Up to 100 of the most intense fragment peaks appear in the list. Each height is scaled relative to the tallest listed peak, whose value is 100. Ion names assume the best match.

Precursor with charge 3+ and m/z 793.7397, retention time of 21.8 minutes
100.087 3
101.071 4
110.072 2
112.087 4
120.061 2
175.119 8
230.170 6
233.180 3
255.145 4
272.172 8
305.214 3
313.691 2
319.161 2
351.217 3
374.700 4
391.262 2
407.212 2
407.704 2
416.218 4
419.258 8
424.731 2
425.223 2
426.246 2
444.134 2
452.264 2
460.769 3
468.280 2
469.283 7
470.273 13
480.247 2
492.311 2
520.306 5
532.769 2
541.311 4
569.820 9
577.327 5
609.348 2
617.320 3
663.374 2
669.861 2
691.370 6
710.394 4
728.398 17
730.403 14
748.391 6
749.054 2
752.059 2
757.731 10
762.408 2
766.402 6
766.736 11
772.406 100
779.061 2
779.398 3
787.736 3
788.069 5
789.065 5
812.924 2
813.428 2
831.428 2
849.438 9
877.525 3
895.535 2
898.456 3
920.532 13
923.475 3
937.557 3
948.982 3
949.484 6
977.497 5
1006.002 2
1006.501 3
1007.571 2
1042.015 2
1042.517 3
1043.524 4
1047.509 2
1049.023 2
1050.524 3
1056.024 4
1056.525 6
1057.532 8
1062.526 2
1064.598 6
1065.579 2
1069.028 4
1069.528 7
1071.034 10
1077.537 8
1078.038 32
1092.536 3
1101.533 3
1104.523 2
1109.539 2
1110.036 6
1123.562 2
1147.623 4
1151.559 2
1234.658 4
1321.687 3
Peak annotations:
175.119	y1
272.172	y2
470.273	y4
313.691	y5²⁺
937.557	y8
469.283	y8²⁺
541.311	y10²⁺
419.258	b1
520.306	b2
577.327	b3
691.370	b4
748.391	b5
849.438	b6
977.497	b7
1151.559	b9
255.145	y2-NH3
452.264	y4-H2O
609.348	y5-NH3
710.394	y6-NH3
920.532	y8-NH3
460.769	y8-NH3²⁺
1007.571	y9-NH3
831.428	b6-H2O
1047.509	b8-NH3
391.262	a1
492.311	a2
663.374	a4
1123.562	a9
772.406	parent-CH4SO³⁺
787.736	parent-H2O³⁺
788.069	parent-NH3³⁺
101.071	immonium Q
112.087	immonium R-NH3
305.214	whole tag
Assignment: (tmtpro)-NTGNGTQSSM(ox)GSPLTRPTPR (prob. 99%)
Modifications: a TMTpro tag on the N-terminus and oxidation on M10; Chemical formula: C90[13C]7H164N30[15N]2O35S; Matched intensity: 46%; Backbone bonds with an ion: 14 of 19; Precursor neutral mass: 2378.197 Da; Stretches of unproven order: G11-S12, P13-T15, P17-T18

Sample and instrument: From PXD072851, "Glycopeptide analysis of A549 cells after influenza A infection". The sample: organism: Homo sapiens; influenza A virus; strain: A549; material: cells; fraction: F14. The protease used was trypsin. The experiment used HCD for fragmentation.